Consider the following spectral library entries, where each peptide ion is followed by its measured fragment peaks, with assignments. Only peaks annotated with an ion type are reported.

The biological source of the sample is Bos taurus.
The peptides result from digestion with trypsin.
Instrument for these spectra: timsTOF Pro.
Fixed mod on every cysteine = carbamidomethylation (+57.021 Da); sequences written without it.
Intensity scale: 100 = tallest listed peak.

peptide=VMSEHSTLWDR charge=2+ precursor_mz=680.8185
1360.622,100 (prec)
1186.497,1 (b10)
1130.516,28 (y9)
1043.488,3 (y8)
914.445,8 (y7)
896.427,4 (y7-H2O)
885.404,3 (b8)
777.384,21 (y6)
759.370,2 (y6-H2O)
690.357,12 (y5)
631.281,9 (y10++)
589.303,4 (y4)
584.244,5 (b5)
556.758,2 (y9-H2O++)
556.249,8 (a5)
485.174,1 (internal MSEH)
476.221,6 (y3)
448.720,2 (y7-H2O++)
429.182,2 (b4-H2O)
Probability: 0.99